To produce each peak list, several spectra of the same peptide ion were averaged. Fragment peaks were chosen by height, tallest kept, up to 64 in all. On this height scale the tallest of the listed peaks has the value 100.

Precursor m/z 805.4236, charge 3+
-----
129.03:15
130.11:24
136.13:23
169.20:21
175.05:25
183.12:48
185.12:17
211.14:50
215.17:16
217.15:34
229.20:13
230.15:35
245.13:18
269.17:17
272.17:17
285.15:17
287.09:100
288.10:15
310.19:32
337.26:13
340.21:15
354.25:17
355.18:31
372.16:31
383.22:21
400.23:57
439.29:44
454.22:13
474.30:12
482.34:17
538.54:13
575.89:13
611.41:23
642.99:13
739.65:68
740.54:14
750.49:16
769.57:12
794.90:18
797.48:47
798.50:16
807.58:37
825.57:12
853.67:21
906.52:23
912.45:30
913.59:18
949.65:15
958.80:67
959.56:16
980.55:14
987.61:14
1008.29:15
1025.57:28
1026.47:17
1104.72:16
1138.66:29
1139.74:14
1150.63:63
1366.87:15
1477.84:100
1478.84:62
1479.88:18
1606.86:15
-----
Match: DNGLVPIVEPEILLDGEHGIER [0.99]
Modified residues: none; Monoisotopic mass: 2413.2489 Da; Cleavages seen: 14 of 21
Peak identities:
y(1) 175.05
y(4) 474.30
y(5) 611.41
y(7) 797.48
y(8) 912.45
y(9) 1025.57
y(10) 1138.66
y(13) 1477.84
y(13)++ 739.65
y(14) 1606.86
y(15)++ 853.67
y(17)++ 958.80
y(18)++ 1008.29
b(2) 230.15
b(3) 287.09
b(4) 400.23
y(17)-H2O++ 949.65
b(3)-H2O 269.17
b(4)-NH3 383.22
b(5)-NH3 482.34
y(7) isotope 798.50
y(8) isotope 913.59
y(9) isotope 1026.47
y(10) isotope 1139.74
y(13) isotope 1478.84

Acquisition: Sample from Zea mays. Fragmentation | HCD. The fragment scans are low resolution (about ±0.5 m/z).